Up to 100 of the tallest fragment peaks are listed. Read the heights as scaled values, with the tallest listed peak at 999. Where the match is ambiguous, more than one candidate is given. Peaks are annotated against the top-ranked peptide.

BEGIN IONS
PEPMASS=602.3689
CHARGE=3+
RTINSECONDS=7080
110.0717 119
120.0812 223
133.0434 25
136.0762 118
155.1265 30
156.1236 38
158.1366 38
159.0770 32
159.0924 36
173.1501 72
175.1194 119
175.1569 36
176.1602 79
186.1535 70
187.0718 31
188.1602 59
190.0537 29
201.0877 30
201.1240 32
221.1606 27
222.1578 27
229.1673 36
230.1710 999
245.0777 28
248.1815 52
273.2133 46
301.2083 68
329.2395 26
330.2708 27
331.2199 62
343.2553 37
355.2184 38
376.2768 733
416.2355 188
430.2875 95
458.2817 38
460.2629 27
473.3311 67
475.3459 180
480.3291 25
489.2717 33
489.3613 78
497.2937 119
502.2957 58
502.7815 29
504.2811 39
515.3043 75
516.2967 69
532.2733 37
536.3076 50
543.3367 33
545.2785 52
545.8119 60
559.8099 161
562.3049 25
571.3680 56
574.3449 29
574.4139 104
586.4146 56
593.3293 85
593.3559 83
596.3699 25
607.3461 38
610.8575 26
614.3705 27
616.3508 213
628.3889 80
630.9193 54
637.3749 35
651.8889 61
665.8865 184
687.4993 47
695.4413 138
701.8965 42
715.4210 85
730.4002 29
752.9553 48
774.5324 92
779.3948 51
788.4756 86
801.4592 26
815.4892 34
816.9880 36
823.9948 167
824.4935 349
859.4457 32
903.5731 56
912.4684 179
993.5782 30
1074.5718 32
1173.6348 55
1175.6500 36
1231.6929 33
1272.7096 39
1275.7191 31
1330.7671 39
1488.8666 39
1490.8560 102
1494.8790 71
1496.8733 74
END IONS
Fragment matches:
376.2768  y1
475.3459  y2
574.4139  y3
687.4993  y4
774.5324  y5
903.5731  y6
630.9193  y7++
695.4413  y8++
752.9553  y9++
301.2083  b1
416.2355  b2
545.2785  b3
516.2967  b5++
559.8099  b6++
1231.6929  b7
616.3508  b7++
1330.7671  b8
665.8865  b8++
715.4210  b9++
607.3461  b7-H2O++
273.2133  a1
596.3699  prec-H2O+++
574.3449  K(tmt)ES internal
230.1710  tag ion
Candidate: (tmt)-ADEK(tmt)ESLVVK(tmt) [99%]
Intensity explained: 45%
Specificity: one end was not made by the enzyme

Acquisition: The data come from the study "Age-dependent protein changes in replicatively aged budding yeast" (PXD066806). This one is from Saccharomyces cerevisiae. Sample details: strain: BY4743 (diploid); material: isolated nuclei. The digesting enzyme was trypsin. Data were collected on Q Exactive.